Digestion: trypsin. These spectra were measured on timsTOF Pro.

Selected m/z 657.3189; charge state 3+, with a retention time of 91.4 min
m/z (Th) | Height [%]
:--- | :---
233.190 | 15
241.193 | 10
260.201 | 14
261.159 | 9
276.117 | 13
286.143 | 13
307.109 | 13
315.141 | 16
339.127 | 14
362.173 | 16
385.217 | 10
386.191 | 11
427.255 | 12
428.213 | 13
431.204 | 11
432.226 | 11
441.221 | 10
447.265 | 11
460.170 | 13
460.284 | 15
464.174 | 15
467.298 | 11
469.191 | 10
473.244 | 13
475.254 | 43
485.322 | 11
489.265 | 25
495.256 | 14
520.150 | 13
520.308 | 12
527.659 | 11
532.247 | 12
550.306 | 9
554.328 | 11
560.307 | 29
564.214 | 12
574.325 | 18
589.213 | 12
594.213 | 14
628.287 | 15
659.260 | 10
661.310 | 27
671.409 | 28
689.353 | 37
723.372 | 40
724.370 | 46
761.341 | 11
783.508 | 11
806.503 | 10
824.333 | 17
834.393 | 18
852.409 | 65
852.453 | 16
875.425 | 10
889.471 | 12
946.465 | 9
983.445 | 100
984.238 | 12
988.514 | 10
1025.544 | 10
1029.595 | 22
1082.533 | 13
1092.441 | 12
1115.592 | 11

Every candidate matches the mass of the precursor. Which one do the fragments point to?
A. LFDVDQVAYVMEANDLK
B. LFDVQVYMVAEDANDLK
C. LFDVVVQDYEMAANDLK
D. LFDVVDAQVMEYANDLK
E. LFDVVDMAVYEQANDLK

D
Matching b and y ions: 7 for A, 6 for B, 6 for C, 11 for D and 7 for E.

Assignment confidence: 0.90
Ions assigned: 260.201 -> y2; 261.159 -> b2; 286.143 -> VDA internal; 362.173 -> FDV internal; 447.265 -> a4; 475.254 -> b4; 489.265 -> y4; 560.307 -> y5; 574.325 -> b5; 689.353 -> b6; 723.372 -> y6; 834.393 -> y7-18; 852.409 -> y7; 983.445 -> y8; 1082.533 -> y9